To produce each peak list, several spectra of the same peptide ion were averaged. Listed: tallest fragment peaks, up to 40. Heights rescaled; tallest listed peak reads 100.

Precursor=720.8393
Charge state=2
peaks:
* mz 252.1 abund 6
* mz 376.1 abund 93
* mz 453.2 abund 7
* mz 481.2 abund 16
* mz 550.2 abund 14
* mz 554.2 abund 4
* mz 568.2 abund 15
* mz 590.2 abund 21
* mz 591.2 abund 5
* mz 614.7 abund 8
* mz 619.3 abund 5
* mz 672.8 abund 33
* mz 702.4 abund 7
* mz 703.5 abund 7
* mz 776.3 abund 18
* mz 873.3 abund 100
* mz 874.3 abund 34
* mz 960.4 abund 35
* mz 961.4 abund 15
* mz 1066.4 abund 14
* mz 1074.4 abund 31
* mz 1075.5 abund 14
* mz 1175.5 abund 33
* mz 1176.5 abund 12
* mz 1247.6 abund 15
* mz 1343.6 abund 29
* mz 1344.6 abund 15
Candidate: PPATNSPGEVDSGGR
Est. probability: 0.99
PTMs: none; Order taken from the database: P2-A3, G8-E9, V10-D11, S12-R15
Marked peaks:
m/z 376.1: y4
m/z 453.2: a5
m/z 481.2: b5
m/z 550.2: b6-H2O
m/z 568.2: b6
m/z 590.2: y6
m/z 591.2: y6 M+1
m/z 614.7: y13-H2O 2+
m/z 702.4: y7-NH3
m/z 776.3: y8
m/z 873.3: y9
m/z 874.3: y9 M+1
m/z 960.4: y10
m/z 961.4: y10 M+1
m/z 1074.4: y11
m/z 1075.5: y11 M+1
m/z 1175.5: y12
m/z 1176.5: y12 M+1
m/z 1343.6: y14
m/z 1344.6: y14 M+1

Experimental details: The sample derives from Zea mays. Fragment ions were generated by HCD. Fragment tolerance: 0.5 m/z.